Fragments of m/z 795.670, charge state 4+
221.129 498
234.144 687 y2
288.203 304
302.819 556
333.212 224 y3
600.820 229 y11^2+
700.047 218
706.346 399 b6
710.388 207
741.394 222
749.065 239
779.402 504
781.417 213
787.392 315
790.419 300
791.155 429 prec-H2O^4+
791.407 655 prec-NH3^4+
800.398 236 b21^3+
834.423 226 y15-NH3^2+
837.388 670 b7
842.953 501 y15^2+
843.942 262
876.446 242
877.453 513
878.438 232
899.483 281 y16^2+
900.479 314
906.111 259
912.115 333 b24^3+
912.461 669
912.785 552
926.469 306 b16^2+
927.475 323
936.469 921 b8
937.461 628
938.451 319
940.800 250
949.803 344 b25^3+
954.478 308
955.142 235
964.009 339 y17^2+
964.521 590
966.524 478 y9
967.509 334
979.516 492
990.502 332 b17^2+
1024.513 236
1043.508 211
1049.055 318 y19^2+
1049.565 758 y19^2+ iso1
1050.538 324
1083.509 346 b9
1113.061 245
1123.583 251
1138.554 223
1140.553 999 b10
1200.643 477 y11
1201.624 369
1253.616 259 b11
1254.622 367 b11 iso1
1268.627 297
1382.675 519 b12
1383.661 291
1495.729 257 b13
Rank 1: ASYRLDMVFGIELKEVQPHGQTYALVSK (prob. 0.99)
Molecular formula: C144H227N37O42S | Monoisotopic mass: 3178.6485 Da | Intensity explained: 49% | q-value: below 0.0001 | Protein match: MCG1035416 (mCG_1035416, A0ABJ3HKR0) | Position in protein: 151-178 | Organism: Mus musculus | Precursor neutral mass: 3178.651 Da | Order not fixed by the main ion series: A1-D6, K14-V16, P18-H19, G20-Q21, T22-A24, S27-K28

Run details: The sample originates from Mus musculus. The study asks which proteins bind ARAF in NRAS-mutated mouse melanoma cells. Endogenous ARAF was immunoprecipitated from ARAF-only cells (BRAF and CRAF double knockout, 5 replicates) and from control cells with shRNA knockdown of ARAF (4 replicates). The immune complexes were compared by label-free quantitative LC-MS/MS. Recorded for this sample: strain: NRAS-mutated mouse melanoma cells; material: cultured melanoma cells; medium: HAM F-12 with 10% fetal bovine serum; extract: anti-ARAF immunoprecipitation, on-bead tryptic digest. Digest: trypsin. The peptide ions were fragmented by HCD; the mass spectrometer was Q Exactive HF-X.